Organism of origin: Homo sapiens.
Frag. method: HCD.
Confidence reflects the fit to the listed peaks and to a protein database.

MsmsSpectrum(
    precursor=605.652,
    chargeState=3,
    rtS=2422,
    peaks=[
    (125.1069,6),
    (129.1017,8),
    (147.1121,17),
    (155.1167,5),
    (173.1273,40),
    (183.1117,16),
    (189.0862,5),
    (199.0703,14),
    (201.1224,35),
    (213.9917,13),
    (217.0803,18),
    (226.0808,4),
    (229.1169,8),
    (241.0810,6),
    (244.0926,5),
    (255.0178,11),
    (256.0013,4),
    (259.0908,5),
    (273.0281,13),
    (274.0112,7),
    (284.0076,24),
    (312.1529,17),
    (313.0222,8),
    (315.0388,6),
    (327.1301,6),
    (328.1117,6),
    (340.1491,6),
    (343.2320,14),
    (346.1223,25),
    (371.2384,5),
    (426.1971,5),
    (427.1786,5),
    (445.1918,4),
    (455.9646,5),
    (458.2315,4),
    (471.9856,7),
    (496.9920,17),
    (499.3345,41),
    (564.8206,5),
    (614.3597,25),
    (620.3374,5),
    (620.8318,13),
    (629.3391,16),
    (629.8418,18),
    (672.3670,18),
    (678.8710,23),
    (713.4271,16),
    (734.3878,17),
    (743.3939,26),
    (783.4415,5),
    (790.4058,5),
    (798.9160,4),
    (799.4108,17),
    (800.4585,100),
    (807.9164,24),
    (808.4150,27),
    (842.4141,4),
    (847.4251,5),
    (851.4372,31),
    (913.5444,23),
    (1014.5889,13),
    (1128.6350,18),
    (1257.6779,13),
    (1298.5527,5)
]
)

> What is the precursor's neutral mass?
The calculation (m/z − 1.00728) × 3 returns 1813.934 Da.

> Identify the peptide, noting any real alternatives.
  LSEEVENTISVDRPVK [high]

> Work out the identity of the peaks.
y1 147.1121; y3 343.2320; y4 499.3345; y5 614.3597; y6 713.4271; y7 800.4585; y8 913.5444; y9 1014.5889; y10 1128.6350; y10 2+ 564.8206; y11 1257.6779; y11 2+ 629.3391; y12 2+ 678.8710; y13 2+ 743.3939; y14 2+ 807.9164; y15 2+ 851.4372; b2 201.1224; y1-H2O 129.1017; y7-NH3 783.4415; y11-H2O 2+ 620.3374; y11-NH3 2+ 620.8318; y13-H2O 2+ 734.3878; y14-H2O 2+ 798.9160; y14-NH3 2+ 799.4108; b2-H2O 183.1117; b3-H2O 312.1529; a2 173.1273; internal-SE-CO 189.0862; internal-SE-H2O 199.0703; internal-SE 217.0803; internal-EN-H2O 226.0808; internal-EV 229.1169; internal-EE-H2O 241.0810; internal-EN 244.0926; internal-EE 259.0908; internal-SEE-H2O 328.1117; internal-SEE 346.1223; internal-SEEV 445.1918; internal-SVDR 458.2315; y11 2+ isotope 629.8418; y14 2+ isotope 808.4150

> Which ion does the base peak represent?
m/z 800.4585 represents y7, namely the last 7 residues (SVDRPVK), charge 1+.

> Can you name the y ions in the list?
y1, y3, y4, y5, y6, y7, y8, y9, y10, y11, y12, y13, y14 and y15.

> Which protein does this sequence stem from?
Calpain-3 (CAPN3, P20807), residues 580 to 595.

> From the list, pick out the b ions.
b2.